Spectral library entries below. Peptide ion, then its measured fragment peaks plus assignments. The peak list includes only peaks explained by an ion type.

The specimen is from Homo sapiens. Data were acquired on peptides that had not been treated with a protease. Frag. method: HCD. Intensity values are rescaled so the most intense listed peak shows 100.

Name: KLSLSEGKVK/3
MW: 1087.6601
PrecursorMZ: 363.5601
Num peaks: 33
101.1073 7 a1
102.0549 30 imm(E)
129.1021 100 y1-H2O
130.0861 13 y1-NH3
147.1127 19 y1
156.1078 3 b3-H2O^2+
214.1919 3 a2
216.1531 8 y4^2+
224.1762 6 b2-H2O
225.1594 7 b2-NH3
228.1715 4 y2-H2O
242.1869 9 b2
246.1811 27 y2
256.1651 6 b5-H2O^2+
271.6691 7 y5-H2O^2+
285.1906 13 int. GKV
301.2232 5 a3
312.1902 10 b3-NH3
315.1657 9 int. EGK
329.2186 19 b3
402.1959 5 int. SEGK
414.2319 8 int. EGKV
414.3078 12 a4
425.2745 5 b4-NH3
431.2965 32 y4
442.3020 10 b4
542.3306 8 y5-H2O
560.3376 13 y5
629.3599 3 y6-H2O
647.3735 33 y6
715.3923 6 b7
760.4536 6 y7
847.4894 10 y8
Est. probability: 0.99

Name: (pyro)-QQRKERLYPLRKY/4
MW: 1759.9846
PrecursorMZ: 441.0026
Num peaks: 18
136.0757 100 imm(Y)
330.1984 7 y5-NH3^2+
338.7093 15 y5^2+
396.7097 19 b6-NH3^2+
405.2193 29 b6^2+
436.7477 19 prec-NH3^4+
437.0003 23 prec-NH3^4+ isotope
449.2487 15 y3-NH3
453.2545 12 b7-NH3^2+
461.7666 10 b7^2+
462.2665 11 b7^2+ isotope
466.2751 19 y3
527.3124 35 b12^3+
534.7841 11 b8-NH3^2+
543.2961 45 b8^2+
579.3616 26 y4
659.3920 8 y5-NH3
676.4123 33 y5
Est. probability: 0.99